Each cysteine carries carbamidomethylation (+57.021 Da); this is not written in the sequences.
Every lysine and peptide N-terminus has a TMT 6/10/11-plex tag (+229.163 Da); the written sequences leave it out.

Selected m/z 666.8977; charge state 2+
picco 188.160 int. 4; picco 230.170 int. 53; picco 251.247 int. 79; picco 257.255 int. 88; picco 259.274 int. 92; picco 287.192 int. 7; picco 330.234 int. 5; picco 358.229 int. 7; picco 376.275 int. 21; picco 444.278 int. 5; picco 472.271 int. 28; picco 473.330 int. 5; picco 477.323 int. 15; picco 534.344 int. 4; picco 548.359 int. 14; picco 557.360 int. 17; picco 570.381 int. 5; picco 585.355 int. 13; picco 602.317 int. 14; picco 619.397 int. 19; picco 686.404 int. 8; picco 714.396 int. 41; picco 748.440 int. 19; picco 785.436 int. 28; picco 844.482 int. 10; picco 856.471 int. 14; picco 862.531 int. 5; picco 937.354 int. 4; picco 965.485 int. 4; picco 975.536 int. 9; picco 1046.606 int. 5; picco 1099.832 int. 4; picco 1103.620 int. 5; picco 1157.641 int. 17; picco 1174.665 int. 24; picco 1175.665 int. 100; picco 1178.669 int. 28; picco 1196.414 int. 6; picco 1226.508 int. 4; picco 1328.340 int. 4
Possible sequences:
1. GANIEAATK (prob. 0.99)
PTMs: only the fixed ones
Calculated mass: 1331.7815 Da
Precursor mass error: -0.5 ppm
Matched intensity: 38%
Protein: Ankyrin (MGAL_10B052103, A0A8B6H9A3)
Precursor neutral mass: 1331.781 Da
Order taken from the database: none
Fragment annotation:
230.170 → intact tag
287.192 → b1
330.234 → a2
358.229 → b2
376.275 → y1
444.278 → a3
472.271 → b3
477.323 → y2
548.359 → y3
557.360 → a4
585.355 → b4
619.397 → y4
686.404 → a5
714.396 → b5
748.440 → y5
785.436 → b6
856.471 → b7
1046.606 → y8

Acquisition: This one is from Mytilus galloprovincialis. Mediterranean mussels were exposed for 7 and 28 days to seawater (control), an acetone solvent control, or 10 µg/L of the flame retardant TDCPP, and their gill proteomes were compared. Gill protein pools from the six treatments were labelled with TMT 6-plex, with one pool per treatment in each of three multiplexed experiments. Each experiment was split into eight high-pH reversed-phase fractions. Sample details: run type: fraction series; material: gills; mixed conditions: control, solvent control (acetone) and TDCPP 10 µg/L at 7 and 28 days; extract: high pH reversed-phase peptide fraction; fraction: fraction 4. Digest: trypsin. Instrument | LTQ Orbitrap Elite.